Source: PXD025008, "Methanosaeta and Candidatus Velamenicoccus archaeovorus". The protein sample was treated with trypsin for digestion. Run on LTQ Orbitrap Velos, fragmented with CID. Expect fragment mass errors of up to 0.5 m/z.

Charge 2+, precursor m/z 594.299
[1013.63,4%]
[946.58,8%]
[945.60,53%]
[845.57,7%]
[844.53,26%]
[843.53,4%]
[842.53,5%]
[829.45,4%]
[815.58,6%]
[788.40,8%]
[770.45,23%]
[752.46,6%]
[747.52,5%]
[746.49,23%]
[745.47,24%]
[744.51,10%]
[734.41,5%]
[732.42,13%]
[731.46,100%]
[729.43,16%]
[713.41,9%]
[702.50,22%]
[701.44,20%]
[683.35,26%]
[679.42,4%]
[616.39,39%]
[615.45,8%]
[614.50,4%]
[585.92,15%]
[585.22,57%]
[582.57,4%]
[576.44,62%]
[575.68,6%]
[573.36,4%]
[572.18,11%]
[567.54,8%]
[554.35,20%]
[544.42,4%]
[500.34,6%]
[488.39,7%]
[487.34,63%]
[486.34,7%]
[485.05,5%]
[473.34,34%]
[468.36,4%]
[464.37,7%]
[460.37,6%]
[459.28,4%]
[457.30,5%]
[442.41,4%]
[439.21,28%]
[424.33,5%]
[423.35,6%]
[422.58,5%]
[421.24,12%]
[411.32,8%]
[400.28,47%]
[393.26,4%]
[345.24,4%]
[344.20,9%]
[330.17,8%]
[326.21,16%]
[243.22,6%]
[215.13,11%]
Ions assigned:
mz,ion
215.13,a2+
243.22,b2+
326.21,b3-H2O+
344.20,b3+
400.28,y3+
439.21,b4-H2O+
457.30,b4+
473.34,y8++
487.34,y4+
488.39,y4+ iso1
544.42,a5+
554.35,b5-H2O+
585.22,p-H2O++
616.39,y5+
683.35,b6-H2O+
701.44,b6+
713.41,y6-H2O+
731.46,y6+
732.42,y6+ iso1
770.45,b7-H2O+
788.40,b7+
844.53,y7+
845.57,y7+ iso1
945.60,y8+
946.58,y8+ iso1
1013.63,b9+
Rank 1: EITLDESPQR [99%]
Modifications: none
Elemental formula: C49H82N14O20
Theoretical neutral mass: 1186.5830 Da
Intensity explained: 65%
Cleavages seen: 7 of 9